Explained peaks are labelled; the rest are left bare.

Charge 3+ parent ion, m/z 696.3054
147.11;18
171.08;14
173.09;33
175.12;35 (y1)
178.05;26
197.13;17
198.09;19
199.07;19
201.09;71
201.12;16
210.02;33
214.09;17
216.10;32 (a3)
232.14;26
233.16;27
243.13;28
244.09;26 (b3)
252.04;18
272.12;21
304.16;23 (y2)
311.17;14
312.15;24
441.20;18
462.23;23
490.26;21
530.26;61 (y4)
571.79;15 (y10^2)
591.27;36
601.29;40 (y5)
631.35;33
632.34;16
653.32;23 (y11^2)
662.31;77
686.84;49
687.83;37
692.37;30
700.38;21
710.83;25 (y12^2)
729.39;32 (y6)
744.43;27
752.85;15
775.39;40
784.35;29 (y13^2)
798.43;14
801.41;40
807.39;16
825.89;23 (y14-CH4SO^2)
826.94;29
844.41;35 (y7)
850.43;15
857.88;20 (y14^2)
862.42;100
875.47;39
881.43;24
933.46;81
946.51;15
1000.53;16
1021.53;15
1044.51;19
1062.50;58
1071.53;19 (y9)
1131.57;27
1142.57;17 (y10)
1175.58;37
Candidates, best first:
1. GDAEFM(+15.99)DYANIDKAPEER (confidence 99%)
Matched intensity: 24% | Bond coverage: 13 of 17 | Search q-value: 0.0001 | Measured neutral mass: 2085.894 Da | Order taken from the database: G1-A3, N10-I11, P15-E16
Apparently also in the isolation window: QSLEASLAETEGR/2 at m/z 695.84, with y2 232.14, y4 462.23, y5 591.27, y6 662.31, y7 775.39, y8 862.42, y9 933.46, y10 1062.50, y11 1175.58

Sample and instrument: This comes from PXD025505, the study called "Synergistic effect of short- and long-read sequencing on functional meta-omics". Sample conditions: organism: human gut metagenome; material: feces; clinical group: healthy; extract: protein fraction from sequential DNA/RNA/protein extraction, in-gel tryptic digest. Protease: trypsin. Instrument for these spectra: Q Exactive HF.